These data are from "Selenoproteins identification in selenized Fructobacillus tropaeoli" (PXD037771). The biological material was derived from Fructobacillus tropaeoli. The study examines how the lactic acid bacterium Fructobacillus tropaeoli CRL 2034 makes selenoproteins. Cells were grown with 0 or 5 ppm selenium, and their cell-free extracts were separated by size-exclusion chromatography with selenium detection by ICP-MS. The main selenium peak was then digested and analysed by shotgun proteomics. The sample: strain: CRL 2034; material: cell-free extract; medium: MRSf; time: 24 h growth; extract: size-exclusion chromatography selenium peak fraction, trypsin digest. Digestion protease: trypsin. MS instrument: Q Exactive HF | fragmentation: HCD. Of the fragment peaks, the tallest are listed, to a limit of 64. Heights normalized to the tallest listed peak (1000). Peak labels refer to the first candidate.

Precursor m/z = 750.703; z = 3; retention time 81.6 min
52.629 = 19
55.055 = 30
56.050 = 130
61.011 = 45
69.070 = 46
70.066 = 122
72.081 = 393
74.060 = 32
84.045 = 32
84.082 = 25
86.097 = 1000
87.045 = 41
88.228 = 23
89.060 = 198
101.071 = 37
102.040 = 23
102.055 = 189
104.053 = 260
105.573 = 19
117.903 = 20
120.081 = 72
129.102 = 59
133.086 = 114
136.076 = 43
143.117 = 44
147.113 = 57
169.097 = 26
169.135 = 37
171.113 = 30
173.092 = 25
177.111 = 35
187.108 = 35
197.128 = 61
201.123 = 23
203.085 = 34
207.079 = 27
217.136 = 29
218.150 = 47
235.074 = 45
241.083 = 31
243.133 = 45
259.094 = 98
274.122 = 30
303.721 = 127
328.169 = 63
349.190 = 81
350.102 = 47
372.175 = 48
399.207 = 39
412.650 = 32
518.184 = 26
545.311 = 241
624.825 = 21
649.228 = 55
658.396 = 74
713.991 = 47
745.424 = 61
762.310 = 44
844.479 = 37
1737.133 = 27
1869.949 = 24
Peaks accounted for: 147.113 is y1 | 74.060 is y1²⁺ | 218.150 is y2 | 349.190 is y3 | 545.311 is y5 | 658.396 is y6 | 745.424 is y7 | 235.074 is b2 | 350.102 is b3 | 518.184 is b5 | 649.228 is b6 | 762.310 is b7 | 129.102 is y1-H2O | 201.123 is y2-NH3 | 207.079 is a2 | 143.117 is internal AV-CO | 169.097 is internal PA | 169.135 is internal PV-CO | 171.113 is internal AV | 187.108 is internal VS | 197.128 is internal PV | 203.085 is internal AM | 241.083 is internal EE-H2O | 243.133 is internal IE | 259.094 is internal EE | 274.122 is internal MAA | 328.169 is internal PVM | 372.175 is internal IEE | 399.207 is internal PVMA | 70.066 is imm P | 72.081 is imm V | 84.045 is imm E-H2O | 84.082 is imm K-NH3 | 86.097 is imm L/I | 102.055 is imm E | 104.053 is imm M
Peptide candidates:
1. M[Oxidation]SDPAMIEEIMAAVSIPVMAK (99%)
Chemical formula: C96H164N22O31S4; Calculated monoisotopic mass: 2249.0816 Da; Explained intensity: 74%; Cleavages seen: 11 of 20; Protein's organism: Fructobacillus tropaeoli; Neutral mass: 2249.087 Da; Order not fixed by the main ion series: M1-S2, P4-A5, E8-V14, P17-V18